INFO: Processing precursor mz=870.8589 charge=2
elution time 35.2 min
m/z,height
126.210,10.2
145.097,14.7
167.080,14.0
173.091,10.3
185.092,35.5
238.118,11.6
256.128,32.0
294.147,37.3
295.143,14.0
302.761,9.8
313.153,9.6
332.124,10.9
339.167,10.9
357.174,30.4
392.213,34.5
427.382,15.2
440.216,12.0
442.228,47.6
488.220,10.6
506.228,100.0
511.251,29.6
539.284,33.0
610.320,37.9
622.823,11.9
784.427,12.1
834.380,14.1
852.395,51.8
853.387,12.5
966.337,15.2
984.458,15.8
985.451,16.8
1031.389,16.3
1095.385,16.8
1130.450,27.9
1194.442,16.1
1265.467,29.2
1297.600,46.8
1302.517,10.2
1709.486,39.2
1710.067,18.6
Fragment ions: 145.097 -> a2+; 173.091 -> b2+; 256.128 -> b3-H2O+; 294.147 -> y2+; 357.174 -> b4-H2O+; 442.228 -> y4-CH4SO+; 488.220 -> y4-H2O+; 506.228 -> y4+; 966.337 -> y8+; 1095.385 -> y9+; 1130.450 -> y10-CH4SO+; 1194.442 -> y10+; 1265.467 -> y11+
Possible peptides:
1) ATTTTAVEDDDDPDM[+15.9949]K (0.90)
Mods: oxidation on M15
Chemical formula: C68H109N17O34S
Share of listed intensity explained: 41%
Cleavages seen: 7 of 15
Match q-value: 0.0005
Source protein: Charged multivesicular body protein 4 (shrb, Q8T0Q4)
Position in protein: 204-219
Order not fixed by the main ion series: A1-T2, P13-D14, M15-K16

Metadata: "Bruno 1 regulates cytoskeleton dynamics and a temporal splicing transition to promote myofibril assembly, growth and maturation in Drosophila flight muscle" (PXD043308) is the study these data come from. Derived from Drosophila melanogaster. Sample conditions: material: flight muscle. Proteolytic enzyme: trypsin. MS2 spectra: HCD, acquired on Q Exactive HF.